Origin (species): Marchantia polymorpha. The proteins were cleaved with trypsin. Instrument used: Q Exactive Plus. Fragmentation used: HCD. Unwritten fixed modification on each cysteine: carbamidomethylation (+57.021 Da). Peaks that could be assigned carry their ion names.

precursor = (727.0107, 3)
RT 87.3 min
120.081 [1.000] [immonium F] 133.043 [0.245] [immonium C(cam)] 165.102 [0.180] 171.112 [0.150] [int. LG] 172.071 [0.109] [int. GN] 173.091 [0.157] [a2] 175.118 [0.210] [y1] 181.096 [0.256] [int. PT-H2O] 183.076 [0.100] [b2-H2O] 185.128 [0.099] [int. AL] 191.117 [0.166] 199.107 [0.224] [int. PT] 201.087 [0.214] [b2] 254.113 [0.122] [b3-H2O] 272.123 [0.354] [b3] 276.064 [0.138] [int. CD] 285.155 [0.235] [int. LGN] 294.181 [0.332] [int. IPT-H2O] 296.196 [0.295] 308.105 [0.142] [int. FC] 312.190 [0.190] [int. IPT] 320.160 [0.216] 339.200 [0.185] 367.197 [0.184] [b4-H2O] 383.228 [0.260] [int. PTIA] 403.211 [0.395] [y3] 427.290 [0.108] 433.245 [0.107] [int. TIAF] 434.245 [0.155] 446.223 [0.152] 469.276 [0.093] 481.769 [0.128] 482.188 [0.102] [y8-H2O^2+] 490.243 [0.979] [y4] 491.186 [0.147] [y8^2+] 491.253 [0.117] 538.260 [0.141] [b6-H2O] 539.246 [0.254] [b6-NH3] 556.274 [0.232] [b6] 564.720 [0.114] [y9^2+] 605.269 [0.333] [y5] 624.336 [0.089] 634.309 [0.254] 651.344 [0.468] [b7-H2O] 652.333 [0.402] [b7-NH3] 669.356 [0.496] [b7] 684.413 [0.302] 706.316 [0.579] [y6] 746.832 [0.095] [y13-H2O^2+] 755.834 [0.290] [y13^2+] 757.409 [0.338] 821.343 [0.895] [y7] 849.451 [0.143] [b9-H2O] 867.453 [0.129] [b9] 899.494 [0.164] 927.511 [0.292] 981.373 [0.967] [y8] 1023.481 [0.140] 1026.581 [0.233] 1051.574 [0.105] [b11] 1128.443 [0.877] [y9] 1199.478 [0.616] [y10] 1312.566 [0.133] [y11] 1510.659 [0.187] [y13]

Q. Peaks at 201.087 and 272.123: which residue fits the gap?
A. The peaks are 71.036 apart, matching alanine (A) with residue mass 71.037.

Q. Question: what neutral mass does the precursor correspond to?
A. Using (m/z − 1.00728) × 3, the mass is 2178.010 Da.

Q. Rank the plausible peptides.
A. EAALGNIPTIAFCDTDSPMR
Reliability: 99%